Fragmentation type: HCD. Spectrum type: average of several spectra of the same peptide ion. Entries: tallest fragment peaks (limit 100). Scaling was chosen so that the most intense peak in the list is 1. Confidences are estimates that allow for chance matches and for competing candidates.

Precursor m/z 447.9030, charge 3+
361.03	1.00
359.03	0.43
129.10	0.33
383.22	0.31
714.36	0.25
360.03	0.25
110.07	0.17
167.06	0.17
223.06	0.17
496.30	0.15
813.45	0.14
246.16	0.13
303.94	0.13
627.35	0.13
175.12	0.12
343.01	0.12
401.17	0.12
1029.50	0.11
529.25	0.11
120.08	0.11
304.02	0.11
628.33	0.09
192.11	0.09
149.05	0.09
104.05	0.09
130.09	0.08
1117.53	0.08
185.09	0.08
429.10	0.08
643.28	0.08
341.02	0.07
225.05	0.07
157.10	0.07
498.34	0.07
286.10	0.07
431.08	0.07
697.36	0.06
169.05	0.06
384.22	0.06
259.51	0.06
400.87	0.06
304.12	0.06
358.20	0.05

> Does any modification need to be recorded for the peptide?
No, none.

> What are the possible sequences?
  KPSSEVSMIHAR, 99%

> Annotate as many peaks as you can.
imm M at 104.05, imm H at 110.07, b3^2+ at 157.10, y1 at 175.12, y3^2+ at 192.11, y2 at 246.16, int SSE-H2O at 286.10, int SSE at 304.12, y3 at 383.22, int PSSE at 401.17, y4 at 496.30, b5 at 529.25, y5 at 627.35, b6 at 628.33, b7-H2O at 697.36, y6 at 714.36, y7 at 813.45, y9 at 1029.50

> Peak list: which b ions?
b3, b5 and b6.

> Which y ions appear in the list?
y1, y2, y3, y4, y5, y6, y7 and y9.

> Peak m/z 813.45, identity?
The signal at m/z 813.45 corresponds to y7, namely the last 7 residues (VSMIHAR), charge 1+.

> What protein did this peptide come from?
Osmotically-inducible putative lipoprotein OsmE (osmE, P0ADB1), residues 54 to 65.